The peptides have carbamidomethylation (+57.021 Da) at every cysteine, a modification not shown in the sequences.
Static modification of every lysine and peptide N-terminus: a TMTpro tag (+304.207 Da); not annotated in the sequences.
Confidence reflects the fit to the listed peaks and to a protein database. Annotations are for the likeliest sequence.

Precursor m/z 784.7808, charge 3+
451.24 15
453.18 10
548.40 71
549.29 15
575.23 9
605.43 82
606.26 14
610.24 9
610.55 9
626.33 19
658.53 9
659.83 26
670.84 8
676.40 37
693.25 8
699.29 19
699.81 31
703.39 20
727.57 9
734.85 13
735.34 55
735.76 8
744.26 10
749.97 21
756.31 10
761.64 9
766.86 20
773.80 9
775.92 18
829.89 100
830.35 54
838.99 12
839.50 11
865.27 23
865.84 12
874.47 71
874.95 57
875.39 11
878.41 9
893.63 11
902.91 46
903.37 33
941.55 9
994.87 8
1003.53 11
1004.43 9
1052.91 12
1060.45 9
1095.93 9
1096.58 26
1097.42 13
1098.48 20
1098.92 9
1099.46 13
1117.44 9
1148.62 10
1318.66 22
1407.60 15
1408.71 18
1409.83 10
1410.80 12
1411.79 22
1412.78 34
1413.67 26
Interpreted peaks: y1+ (451.24), y2+ (548.40), y2+ iso1 (549.29), y3+ (605.43), y3+ iso1 (606.26), b10++ (610.55), b11++ or y11++ (659.83), y4+ (676.40), b12++ (703.39), b15-H2O++ (829.89), b15++ (838.99), b16++ (874.47), b17++ (902.91), b9+ (1148.62), b11+ (1318.66)
Candidates, best first:
* GTLSGGEEIAVSGTLAGPK [0.90]
Backbone bonds with an ion: 8 of 18
Organism: Streptomyces formicae

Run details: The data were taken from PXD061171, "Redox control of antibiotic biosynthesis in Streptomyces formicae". The specimen is from Streptomyces formicae. Biomass from SFM agar (5 days, cellophane) lysed in SDS, chloroform/methanol precipitation, trypsin digestion in SDC, TMT16plex labelling, pooled, high-pH reversed-phase fractionation, LC-MS/MS on Orbitrap Eclipse. Conditions of this sample: material: whole-cell biomass; medium: SFM agar; time: 5 days growth. The proteins had been digested by trypsin. The fragmentation method was CID, and the measurements were made on Orbitrap Eclipse. Low-resolution MS/MS; allow 0.5 m/z on fragment masses.